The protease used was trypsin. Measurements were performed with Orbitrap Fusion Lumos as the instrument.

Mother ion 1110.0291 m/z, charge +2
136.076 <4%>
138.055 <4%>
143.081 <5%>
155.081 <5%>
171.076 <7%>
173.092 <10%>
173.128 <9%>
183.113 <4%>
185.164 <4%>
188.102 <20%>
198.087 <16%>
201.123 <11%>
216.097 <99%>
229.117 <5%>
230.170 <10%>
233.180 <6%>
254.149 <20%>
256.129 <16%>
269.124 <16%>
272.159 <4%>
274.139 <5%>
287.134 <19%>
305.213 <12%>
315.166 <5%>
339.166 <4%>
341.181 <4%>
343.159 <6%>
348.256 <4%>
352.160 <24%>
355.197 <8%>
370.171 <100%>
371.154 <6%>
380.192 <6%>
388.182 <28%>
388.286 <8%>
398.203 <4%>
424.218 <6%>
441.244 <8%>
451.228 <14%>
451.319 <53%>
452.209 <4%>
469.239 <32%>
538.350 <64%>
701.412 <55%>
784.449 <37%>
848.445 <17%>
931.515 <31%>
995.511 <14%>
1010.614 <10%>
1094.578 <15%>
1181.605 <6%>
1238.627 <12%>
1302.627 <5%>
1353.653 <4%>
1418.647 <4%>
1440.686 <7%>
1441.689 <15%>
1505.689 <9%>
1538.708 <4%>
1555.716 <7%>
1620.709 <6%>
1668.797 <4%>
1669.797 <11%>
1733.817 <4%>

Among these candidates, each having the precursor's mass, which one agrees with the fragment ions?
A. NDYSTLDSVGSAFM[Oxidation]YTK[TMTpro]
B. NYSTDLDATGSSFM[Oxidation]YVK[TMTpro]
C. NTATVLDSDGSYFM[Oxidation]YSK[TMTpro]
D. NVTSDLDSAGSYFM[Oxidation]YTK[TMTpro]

Answer: C
Matched b and y ions by option: 2 for A, 4 for B, 9 for C and 2 for D.

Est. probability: 0.99
Peak identities: {"451.319": "y1+", "538.350": "y2+", "701.412": "y3+", "848.445": "y4+", "995.511": "y5+", "1302.627": "y8+", "216.097": "b2+", "287.134": "b3+", "388.182": "b4+", "784.449": "y4-CH4SO+", "931.515": "y5-CH4SO+", "1094.578": "y6-CH4SO+", "1181.605": "y7-CH4SO+", "1238.627": "y8-CH4SO+", "1353.653": "y9-CH4SO+", "1440.686": "y10-CH4SO+", "1555.716": "y11-CH4SO+", "1668.797": "y12-CH4SO+", "198.087": "b2-H2O+", "269.124": "b3-H2O+", "370.171": "b4-H2O+", "371.154": "b4-NH3+", "469.239": "b5-H2O+", "188.102": "a2+", "155.081": "internal TA-H2O", "173.092": "internal TA", "173.128": "internal TV-CO", "183.113": "internal TV-H2O", "201.123": "internal TV", "229.117": "internal LD", "254.149": "internal ATV-H2O", "256.129": "internal TAT-H2O", "272.159": "internal ATV", "274.139": "internal TAT", "136.076": "Y immonium", "305.213": "cleaved tag"}